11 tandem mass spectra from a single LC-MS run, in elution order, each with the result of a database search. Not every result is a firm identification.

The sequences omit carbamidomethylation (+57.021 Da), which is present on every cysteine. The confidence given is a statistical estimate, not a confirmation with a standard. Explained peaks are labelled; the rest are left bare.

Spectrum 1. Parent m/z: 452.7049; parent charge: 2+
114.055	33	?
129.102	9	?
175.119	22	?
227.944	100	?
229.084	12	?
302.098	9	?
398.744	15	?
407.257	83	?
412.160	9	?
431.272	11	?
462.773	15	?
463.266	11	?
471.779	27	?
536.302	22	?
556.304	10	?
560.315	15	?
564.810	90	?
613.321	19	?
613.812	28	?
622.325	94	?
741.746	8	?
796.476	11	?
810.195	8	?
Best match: not identified
Measured neutral mass: 903.395 Da

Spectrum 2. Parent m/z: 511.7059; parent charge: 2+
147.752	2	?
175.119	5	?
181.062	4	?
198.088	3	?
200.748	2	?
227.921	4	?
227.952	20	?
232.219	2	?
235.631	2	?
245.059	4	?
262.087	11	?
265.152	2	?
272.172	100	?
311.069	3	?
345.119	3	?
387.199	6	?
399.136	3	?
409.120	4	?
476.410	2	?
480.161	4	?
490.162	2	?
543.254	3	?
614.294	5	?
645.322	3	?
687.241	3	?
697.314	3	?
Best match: unidentified
Measured neutral mass: 1021.397 Da

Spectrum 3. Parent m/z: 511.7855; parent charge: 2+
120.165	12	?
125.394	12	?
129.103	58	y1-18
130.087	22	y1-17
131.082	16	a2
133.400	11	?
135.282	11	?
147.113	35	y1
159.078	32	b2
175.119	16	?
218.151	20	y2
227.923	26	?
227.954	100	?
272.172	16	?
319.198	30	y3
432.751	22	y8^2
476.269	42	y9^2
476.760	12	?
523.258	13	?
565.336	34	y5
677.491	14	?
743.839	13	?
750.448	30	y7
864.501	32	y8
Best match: ASNGKFVTAK
Conf.: 0.99
Formula: C45H75N13O14 | Precursor mass error: +0.8 ppm | Backbone bonds with an ion: 7 of 9 | Measured neutral mass: 1021.556 Da | Residues the ladder does not order: G4-K5, F6-V7

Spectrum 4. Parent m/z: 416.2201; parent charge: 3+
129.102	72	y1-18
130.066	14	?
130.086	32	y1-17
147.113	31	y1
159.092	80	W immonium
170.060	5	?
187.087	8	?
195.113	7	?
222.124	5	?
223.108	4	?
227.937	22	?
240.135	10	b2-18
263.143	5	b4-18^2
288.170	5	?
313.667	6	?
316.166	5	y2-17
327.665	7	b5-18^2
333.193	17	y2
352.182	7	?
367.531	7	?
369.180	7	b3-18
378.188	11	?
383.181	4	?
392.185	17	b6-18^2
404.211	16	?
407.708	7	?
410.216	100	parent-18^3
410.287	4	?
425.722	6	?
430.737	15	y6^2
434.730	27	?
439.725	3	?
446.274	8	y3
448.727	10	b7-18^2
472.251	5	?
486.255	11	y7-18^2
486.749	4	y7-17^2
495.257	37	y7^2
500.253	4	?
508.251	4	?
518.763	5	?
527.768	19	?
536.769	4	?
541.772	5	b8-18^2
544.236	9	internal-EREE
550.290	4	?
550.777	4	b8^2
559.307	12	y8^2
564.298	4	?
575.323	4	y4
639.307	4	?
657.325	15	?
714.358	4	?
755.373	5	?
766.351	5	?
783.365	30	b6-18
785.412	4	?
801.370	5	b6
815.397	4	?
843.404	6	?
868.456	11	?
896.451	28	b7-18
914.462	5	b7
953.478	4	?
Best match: EKEREELWK
Conf.: 0.98
Formula: C55H87N15O18 | Precursor mass error: +2.5 ppm | Backbone bonds with an ion: 7 of 8 | Measured neutral mass: 1245.638 Da | Residues the ladder does not order: R4-E5

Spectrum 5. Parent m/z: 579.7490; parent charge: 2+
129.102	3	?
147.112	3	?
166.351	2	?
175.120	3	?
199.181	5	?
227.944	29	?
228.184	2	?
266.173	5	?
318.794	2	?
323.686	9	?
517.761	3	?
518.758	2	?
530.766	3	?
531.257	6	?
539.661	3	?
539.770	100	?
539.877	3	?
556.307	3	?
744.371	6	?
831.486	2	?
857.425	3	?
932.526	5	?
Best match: unknown
Measured neutral mass: 1157.483 Da

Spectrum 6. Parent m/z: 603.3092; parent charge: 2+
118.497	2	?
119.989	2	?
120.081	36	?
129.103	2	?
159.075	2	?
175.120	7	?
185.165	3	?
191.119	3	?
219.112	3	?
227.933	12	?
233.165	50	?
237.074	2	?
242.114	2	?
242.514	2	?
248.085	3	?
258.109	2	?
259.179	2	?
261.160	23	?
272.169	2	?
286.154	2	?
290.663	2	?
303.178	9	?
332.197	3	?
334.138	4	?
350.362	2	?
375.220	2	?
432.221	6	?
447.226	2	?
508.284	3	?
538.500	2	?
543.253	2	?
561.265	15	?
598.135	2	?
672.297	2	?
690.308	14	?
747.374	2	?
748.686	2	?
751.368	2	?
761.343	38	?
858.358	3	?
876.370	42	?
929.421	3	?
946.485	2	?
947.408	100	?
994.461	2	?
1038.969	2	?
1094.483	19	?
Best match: not identified
Measured neutral mass: 1204.604 Da
Some peaks fit a peptide that may have been co-isolated: LFADAEEEQR, charge 2, m/z 604.28; its peaks: y1 175.120, b2 261.160, y2 303.178, b3 332.197, y3 432.221, b4 447.226, y4 561.265, y5 690.308, y6 761.343, y7 876.370, y8 947.408

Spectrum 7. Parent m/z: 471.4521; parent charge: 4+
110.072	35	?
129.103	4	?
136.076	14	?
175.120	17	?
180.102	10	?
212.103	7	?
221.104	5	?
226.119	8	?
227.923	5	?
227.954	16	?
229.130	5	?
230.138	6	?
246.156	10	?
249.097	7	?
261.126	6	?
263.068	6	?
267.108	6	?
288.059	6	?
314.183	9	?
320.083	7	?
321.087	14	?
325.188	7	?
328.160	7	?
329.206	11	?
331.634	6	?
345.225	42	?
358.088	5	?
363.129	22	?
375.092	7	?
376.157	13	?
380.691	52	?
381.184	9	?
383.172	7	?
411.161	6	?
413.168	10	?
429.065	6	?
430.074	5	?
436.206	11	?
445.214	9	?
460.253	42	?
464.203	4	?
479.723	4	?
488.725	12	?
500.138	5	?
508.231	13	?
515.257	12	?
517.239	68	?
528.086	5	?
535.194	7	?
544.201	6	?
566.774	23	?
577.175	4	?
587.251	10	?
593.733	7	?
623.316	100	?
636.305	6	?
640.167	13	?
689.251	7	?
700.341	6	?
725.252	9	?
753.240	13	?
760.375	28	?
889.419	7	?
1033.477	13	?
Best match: unknown
Measured neutral mass: 1881.779 Da

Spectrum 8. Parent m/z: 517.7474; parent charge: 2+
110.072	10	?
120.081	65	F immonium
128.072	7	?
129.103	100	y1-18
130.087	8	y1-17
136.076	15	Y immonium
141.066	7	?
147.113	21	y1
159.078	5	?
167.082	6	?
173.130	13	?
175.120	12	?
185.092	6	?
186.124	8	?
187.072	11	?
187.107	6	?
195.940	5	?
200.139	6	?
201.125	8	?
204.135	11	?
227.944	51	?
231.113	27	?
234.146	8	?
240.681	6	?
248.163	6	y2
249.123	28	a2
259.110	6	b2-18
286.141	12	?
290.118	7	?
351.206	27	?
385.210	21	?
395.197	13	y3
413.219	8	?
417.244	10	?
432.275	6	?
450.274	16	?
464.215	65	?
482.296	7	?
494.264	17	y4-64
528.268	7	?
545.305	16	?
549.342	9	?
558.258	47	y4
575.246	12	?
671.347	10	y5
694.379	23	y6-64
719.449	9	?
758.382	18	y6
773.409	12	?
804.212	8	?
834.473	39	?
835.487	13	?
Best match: EFSIYM[+15.9949]TK
Conf.: 0.98
Formula: C47H71N9O15S | Precursor mass error: +1.2 ppm | Backbone bonds with an ion: 6 of 7 | Source protein: Aspartate aminotransferase (Got2, G5AW57) | Measured neutral mass: 1033.480 Da | Residues the ladder does not order: E1-F2
Probably mixed in: AKDGLVVFGK, charge 2, m/z 517.31; its peaks: b2 200.139, y2 204.135, y3 351.206, y4 450.274, y5 549.342, y7 719.449, y8 834.473

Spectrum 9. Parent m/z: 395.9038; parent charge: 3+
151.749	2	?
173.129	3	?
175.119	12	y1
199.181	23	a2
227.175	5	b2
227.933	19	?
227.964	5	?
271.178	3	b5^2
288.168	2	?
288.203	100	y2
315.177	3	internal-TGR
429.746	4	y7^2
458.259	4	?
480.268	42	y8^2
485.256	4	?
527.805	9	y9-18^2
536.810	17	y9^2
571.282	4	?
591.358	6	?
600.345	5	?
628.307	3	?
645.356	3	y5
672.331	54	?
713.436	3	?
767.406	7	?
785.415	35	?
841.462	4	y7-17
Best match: LLTGRLEDIR
Conf.: 0.95
Formula: C51H92N16O16 | Precursor mass error: +1.6 ppm | Backbone bonds with an ion: 6 of 9 | Measured neutral mass: 1184.690 Da | Residues the ladder does not order: G4-R5, L6-D8

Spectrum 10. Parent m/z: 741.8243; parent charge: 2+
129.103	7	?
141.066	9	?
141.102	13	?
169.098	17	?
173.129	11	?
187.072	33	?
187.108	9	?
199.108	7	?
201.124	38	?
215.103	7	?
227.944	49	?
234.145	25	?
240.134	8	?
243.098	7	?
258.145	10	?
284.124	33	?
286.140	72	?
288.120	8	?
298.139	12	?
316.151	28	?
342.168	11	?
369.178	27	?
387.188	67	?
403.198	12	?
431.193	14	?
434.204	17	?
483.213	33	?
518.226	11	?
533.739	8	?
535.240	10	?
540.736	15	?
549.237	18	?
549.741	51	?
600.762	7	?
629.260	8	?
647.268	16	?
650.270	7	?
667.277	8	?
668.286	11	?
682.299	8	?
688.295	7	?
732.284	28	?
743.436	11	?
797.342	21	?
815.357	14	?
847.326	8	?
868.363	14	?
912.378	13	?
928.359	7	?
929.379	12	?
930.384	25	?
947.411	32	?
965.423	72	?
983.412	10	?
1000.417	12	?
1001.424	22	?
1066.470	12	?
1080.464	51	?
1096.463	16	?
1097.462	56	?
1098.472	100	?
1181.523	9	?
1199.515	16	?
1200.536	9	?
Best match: unknown
Measured neutral mass: 1481.634 Da

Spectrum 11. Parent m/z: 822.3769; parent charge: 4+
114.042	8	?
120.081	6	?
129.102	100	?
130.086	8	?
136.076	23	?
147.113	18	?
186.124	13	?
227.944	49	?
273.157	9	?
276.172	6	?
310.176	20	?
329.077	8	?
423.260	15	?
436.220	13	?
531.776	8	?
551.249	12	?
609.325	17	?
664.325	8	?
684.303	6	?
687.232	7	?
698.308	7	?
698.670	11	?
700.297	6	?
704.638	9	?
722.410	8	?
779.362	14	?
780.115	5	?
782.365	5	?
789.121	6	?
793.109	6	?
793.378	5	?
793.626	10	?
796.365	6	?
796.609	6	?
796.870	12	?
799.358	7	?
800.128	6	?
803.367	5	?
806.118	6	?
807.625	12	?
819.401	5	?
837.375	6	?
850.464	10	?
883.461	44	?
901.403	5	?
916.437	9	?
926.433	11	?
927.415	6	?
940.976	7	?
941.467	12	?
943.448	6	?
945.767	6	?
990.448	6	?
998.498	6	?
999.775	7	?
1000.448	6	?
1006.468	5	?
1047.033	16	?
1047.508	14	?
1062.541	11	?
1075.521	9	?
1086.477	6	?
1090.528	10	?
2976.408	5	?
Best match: unknown
Measured neutral mass: 3285.478 Da

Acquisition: Organisms in this study: Mus musculus and Heterocephalus glaber. Sample details: extract: in-gel tryptic digest. Digestion protease: trypsin. Instrument and fragmentation method: Orbitrap Exploris 480, HCD.